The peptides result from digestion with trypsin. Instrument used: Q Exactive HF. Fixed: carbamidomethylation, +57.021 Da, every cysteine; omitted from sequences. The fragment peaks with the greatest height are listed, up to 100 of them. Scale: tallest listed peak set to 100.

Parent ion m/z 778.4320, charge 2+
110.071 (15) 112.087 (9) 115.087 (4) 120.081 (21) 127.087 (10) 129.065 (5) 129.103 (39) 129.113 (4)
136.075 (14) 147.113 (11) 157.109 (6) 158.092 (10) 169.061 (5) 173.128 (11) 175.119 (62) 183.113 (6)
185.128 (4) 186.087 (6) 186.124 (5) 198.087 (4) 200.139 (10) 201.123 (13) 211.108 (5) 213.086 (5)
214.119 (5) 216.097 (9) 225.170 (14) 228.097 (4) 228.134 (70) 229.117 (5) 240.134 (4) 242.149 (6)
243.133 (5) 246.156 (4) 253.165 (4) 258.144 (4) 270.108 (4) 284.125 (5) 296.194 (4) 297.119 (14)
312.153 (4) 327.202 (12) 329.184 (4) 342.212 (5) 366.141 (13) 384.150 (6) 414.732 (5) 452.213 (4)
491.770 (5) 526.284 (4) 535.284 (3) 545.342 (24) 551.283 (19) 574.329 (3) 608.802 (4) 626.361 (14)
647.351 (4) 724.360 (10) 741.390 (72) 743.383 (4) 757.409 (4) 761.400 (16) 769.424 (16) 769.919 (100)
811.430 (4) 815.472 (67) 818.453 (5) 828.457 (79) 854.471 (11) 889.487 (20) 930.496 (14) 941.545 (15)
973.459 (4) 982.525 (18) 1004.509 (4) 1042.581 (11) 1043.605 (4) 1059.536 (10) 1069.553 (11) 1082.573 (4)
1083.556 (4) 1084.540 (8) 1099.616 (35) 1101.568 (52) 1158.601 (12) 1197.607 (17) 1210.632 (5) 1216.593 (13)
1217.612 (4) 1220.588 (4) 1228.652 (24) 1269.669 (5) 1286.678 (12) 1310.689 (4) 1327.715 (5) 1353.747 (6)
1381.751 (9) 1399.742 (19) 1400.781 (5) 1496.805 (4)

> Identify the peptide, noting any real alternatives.
- RLQVEDLQSQLAR (99%)

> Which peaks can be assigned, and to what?
ion	m/z
prec-NH3++	769.919
b6	741.390
y7	815.472
y1	175.119
y12	1399.742
b8	982.525
b10	1197.607
prec-H2O++	769.424
y8	930.496
b5	626.361
y11	1286.678
y10	1158.601
b7	854.471
b9	1069.553
b6-NH3	724.360
y9	1059.536
y1-NH3	158.092
imm. R-NH3	112.087
b12	1381.751
a12	1353.747
y1-H2O	157.109
y3-NH3	342.212
b8++	491.770
y2	246.156
b2-NH3	253.165
b11	1310.689
a1	129.113
b9-H2O++	526.284
b11-NH3++	647.351
b9++	535.284
y5	574.329
Probable co-eluting peptide: LNVEGTLPADLKER/2 at m/z 777.93, with b2 228.134, b3 327.202, y4 545.342, y7 828.457, y9 1042.581, y11 1228.652, y12 1327.715